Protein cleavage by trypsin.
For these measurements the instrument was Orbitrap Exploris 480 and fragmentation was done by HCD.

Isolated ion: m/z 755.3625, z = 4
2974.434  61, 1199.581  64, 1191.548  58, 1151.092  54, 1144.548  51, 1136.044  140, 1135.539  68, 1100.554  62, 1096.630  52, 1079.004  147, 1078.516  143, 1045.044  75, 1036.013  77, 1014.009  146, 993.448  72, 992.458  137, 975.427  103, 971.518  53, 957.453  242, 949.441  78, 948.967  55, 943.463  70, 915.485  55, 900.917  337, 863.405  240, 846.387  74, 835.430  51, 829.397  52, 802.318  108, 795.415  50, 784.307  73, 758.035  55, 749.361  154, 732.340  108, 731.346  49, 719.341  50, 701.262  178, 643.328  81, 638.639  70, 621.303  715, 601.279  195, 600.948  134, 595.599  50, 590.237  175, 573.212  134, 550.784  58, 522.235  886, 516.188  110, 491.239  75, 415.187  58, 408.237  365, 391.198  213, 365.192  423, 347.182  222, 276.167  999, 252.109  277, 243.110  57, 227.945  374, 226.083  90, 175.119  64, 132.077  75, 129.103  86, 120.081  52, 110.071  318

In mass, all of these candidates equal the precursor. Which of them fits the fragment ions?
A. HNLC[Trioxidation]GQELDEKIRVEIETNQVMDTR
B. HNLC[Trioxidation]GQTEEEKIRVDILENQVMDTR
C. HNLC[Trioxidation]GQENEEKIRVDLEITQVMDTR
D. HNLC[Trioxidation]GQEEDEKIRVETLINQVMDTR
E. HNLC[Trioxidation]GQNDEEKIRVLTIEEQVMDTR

B fits best. Match counts for b and y ions: 16 for A, 24 for B, 13 for C, 16 for D and 15 for E.

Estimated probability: 0.90
Explained peaks:
m/z 110.071: Imm-H
m/z 175.119: y1
m/z 243.110: int. NQ
m/z 252.109: b2
m/z 276.167: y2
m/z 347.182: b3-H2O
m/z 365.192: b3
m/z 391.198: y3
m/z 516.188: b4
m/z 522.235: y4
m/z 573.212: b5
m/z 600.948: b15+++
m/z 601.279: b15+++ isotope
m/z 621.303: y5
m/z 638.639: b16+++
m/z 701.262: b6
m/z 719.341: b18+++
m/z 731.346: y6-H2O
m/z 732.340: y6-NH3
m/z 749.361: y6
m/z 784.307: b7-H2O
m/z 802.318: b7
m/z 846.387: y7-NH3
m/z 863.405: y7
m/z 900.917: b15++
m/z 915.485: y15++
m/z 957.453: b16++
m/z 971.518: y16-NH3++
m/z 975.427: y8-NH3
m/z 992.458: y8
m/z 1014.009: b17++
m/z 1036.013: y17-NH3++
m/z 1078.516: b18++
m/z 1100.554: y18-NH3++
m/z 1135.539: b19++
m/z 1136.044: b19++ isotope
m/z 1151.092: y19-NH3++
m/z 1199.581: b20++